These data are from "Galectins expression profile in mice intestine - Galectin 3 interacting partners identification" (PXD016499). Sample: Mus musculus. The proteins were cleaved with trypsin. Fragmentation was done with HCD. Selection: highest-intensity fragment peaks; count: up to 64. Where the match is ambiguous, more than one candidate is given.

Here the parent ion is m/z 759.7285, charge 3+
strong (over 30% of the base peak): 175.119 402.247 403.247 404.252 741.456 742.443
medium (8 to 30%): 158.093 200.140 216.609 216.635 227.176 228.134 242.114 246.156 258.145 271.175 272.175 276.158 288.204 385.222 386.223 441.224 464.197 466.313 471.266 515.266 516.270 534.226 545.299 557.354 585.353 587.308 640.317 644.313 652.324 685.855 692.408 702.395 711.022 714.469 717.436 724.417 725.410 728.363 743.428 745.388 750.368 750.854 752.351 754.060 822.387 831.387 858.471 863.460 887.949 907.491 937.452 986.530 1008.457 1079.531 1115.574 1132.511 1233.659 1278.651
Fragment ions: y2 = 276.158, y3 = 404.252, y11++ = 685.855, b4 = 466.313, b6 = 692.408, b9 = 907.491, b11++ = 587.308, b15++ = 831.387, b16++ = 887.949, b17++ = 937.452, y2-H2O = 258.145, b3-H2O++ = 175.119, b15-H2O++ = 822.387, parent-NH3+++ = 754.060
Shortlist: {"RLPVPEAGSHEEETELVKEK": 0.90}
PTMs: none | Molecular formula: C98H161N27O35 | Cleavages seen: 8 of 19 | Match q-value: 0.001 | From protein: Torsin-1A-interacting protein 2 (Tor1aip2, Q8BYU6) | Location: 212-231 | Observed mass: 2276.164 Da